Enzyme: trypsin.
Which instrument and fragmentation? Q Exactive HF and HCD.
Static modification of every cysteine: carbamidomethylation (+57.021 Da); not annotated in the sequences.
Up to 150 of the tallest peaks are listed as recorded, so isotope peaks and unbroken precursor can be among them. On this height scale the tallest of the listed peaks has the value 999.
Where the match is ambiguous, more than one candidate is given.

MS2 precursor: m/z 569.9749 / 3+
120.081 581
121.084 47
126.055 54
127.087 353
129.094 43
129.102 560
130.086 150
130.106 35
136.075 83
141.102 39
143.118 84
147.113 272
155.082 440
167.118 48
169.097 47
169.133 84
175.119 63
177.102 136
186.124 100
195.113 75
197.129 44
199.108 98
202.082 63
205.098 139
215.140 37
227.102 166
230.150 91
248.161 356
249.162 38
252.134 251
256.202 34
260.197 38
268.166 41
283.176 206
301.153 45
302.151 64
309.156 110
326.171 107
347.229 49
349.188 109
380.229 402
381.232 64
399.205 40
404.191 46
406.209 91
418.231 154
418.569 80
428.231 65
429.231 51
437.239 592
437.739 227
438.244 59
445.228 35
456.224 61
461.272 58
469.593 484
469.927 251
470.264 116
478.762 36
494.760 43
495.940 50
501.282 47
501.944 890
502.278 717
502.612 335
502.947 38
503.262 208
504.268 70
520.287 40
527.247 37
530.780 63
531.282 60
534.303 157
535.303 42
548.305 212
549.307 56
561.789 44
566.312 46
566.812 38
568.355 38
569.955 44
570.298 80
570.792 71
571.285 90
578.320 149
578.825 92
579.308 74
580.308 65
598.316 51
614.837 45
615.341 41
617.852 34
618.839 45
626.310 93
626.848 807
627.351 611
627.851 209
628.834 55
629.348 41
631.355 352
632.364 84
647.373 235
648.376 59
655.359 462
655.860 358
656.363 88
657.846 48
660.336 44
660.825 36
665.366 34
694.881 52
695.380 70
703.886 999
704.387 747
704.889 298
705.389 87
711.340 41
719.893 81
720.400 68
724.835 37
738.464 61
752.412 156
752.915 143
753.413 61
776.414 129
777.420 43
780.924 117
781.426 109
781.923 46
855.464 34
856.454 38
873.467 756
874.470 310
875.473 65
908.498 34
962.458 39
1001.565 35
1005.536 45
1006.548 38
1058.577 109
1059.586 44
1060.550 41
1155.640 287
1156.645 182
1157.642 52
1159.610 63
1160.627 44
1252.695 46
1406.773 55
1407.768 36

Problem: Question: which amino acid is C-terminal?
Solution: The residue is lysine (K).

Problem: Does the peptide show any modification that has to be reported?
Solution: Negative.

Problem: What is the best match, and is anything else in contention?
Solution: FGPPGPPGKPEVSNVTK
Estimated confidence: almost certain, 99%
Other candidates: none in contention

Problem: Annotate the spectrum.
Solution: 703.886 = y14++, 501.944 = y15+++, 626.848 = y12++, 873.467 = y8, 704.387 = y14++ 13C, 502.278 = y15+++ 13C, 627.351 = y12++ 13C, 437.239 = y8++, 120.081 = imm. F, 129.102 = y1-H2O, 469.593 = y14+++, 655.359 = y13++, 155.082 = int. GP, 380.229 = int. PPGK, 655.860 = y13++ 13C, 248.161 = y2, 127.087 = int. GP-CO, 502.612 = y15+++ 13C2, 874.470 = y8 13C, 704.889 = y14++ 13C2, 1155.640 = y11, 147.113 = y1, 252.134 = int. GPP, 469.927 = y14+++ 13C, 647.373 = y6, 437.739 = y8++ 13C, 548.305 = y5, 627.851 = y12++ 13C2, 503.262 = int. PPGPPG, 283.176 = int. PGK, 1156.645 = y11 13C, 227.102 = int. PE, 534.303 = int. PGPPGK, 752.412 = y15++, 418.231 = b9++, 130.086 = y1-NH3, 578.320 = y11++, 752.915 = y15++ 13C, 205.098 = b2, 177.102 = a2, 776.414 = y7, 780.924 = y16++, 470.264 = y14+++ 13C2, 309.156 = int. GPPG, 349.188 = int. PPGP, 1058.577 = y10, 781.426 = y16++ 13C, 326.171 = int. PEV, 186.124 = int. GK, 199.108 = int. PE-CO, 578.825 = y11++ 13C, 230.150 = y2-H2O, 406.209 = int. PGPPG, 656.363 = y13++ 13C2, 705.389 = y14++ 13C3, 195.113 = int. PP, 695.380 = y14-NH3++, 504.268 = int. PPGPPG 13C, 875.473 = y8 13C2, 428.231 = y8-H2O++, 381.232 = int. PPGK 13C, 302.151 = b3, 202.082 = int. SN, 753.413 = y15++ 13C2, 456.224 = b5, 648.376 = y6 13C, 438.244 = y8++ 13C2, 461.272 = y4, 549.307 = y5 13C, 1406.773 = y14, 694.881 = y14-H2O++, 1157.642 = y11 13C2, 347.229 = y3, 167.118 = int. PP-CO, 501.282 = y9++, 121.084 = imm. F 13C, 781.923 = y16++ 13C2, 1252.695 = y12, 301.153 = int. VSN, 1059.586 = y10 13C, 777.420 = y7 13C, 535.303 = int. PGPPGK 13C, 399.205 = b4, 249.162 = y2 13C, 502.947 = y15+++ 13C3, 527.247 = int. PEVSN, 1407.768 = y14 13C, 130.106 = y1-H2O 13C, 1001.565 = y9, 855.464 = y8-H2O